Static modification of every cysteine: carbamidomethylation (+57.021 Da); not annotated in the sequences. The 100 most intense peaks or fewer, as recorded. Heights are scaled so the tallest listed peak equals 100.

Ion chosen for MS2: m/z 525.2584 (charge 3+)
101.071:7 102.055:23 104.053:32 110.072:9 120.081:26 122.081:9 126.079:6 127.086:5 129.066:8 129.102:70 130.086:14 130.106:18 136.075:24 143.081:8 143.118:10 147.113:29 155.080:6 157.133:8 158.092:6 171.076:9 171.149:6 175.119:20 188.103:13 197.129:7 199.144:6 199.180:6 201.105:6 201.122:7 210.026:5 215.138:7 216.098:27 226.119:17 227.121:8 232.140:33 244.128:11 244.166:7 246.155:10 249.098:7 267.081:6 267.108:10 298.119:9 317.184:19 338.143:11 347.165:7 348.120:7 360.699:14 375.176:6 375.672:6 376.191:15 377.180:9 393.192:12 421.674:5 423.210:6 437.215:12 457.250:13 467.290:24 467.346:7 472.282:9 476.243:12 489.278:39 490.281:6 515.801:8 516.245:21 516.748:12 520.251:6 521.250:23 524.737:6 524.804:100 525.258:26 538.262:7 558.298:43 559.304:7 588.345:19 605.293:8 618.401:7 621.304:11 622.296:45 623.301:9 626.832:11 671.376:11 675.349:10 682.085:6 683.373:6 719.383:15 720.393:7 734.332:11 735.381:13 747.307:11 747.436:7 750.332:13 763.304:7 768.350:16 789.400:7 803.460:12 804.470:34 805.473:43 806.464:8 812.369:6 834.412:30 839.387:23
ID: EHAVTTEAITQM[+15.9949]AR (near certain)
PTMs: oxidation on M12; Chemical formula: C64H108N20O24S; Error: -2.1 ppm; Measured neutral mass: 1572.753 Da; Residues the ladder does not order: E1-H2, T6-E7
Assignments: 622.296 y5 | 558.298 y5-CH4SO | 104.053 imm(M) | 525.258 precursor+++ | 102.055 a1 | 521.250 y4 | 839.387 b8 | 175.119 y1 | 768.350 b7 | 735.381 y6 | 457.250 y4-CH4SO | 750.332 b7-H2O | 437.215 b4 | 393.192 y3 | 338.143 b3 | 621.304 b6-H2O | 267.108 b2 | 246.155 y2 | 623.301 y5 isotope | 110.072 imm(H) | 789.400 y7-NH3 | 101.071 imm(Q) | 559.304 y5-CH4SO isotope | 249.098 b2-H2O | 538.262 b5 | 520.251 b5-H2O | 375.672 b7-H2O++ | 158.092 y1-NH3

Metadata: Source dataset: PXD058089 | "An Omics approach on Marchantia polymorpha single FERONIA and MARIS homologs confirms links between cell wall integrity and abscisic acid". Taxonomy: Marchantia polymorpha. Sample details: run type: fraction series; material: thallus with rhizoids; pooled conditions: Tak-1, Tak-2, Mpfer-1, Mpmri-1; extract: strong cation exchange fractionation; fraction: SCX fraction 6. The protease here was trypsin. Instrument: Q Exactive Plus, HCD.